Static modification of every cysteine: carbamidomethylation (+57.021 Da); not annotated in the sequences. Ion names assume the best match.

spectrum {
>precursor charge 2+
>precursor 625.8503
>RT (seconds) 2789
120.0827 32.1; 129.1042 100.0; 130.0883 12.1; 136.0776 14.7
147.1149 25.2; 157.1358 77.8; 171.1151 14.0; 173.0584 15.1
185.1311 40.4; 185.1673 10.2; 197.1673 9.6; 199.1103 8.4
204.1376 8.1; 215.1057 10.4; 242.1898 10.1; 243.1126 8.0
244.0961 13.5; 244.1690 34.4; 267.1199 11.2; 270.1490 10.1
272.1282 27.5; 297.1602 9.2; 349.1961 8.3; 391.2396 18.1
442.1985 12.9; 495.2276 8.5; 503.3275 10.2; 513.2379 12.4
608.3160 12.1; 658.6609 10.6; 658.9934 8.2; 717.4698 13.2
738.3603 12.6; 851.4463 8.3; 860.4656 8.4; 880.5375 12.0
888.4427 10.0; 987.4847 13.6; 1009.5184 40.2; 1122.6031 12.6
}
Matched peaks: {"120.08": "immonium F", "129.10": "y1-H2O", "130.09": "y1-NH3", "147.11": "y1", "242.19": "b2", "244.17": "y2", "391.24": "y3", "738.36": "y6", "851.45": "y7", "860.47": "b8", "1009.52": "y9", "1122.60": "y10"}
First choice: KISAIMTDFPK, probability 0.50 / KLSAIMTDFPK, probability 0.50
I/L variants: identical fragment masses.
Neutral mass: 1249.686 Da

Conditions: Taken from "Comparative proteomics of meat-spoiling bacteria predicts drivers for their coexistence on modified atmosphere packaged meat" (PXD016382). Conditions of this sample: material: bacterial cells; medium: meat simulation medium; time: exponential growth phase. The protease used was trypsin. MS/MS on Q Exactive HF-X, fragmentation by HCD.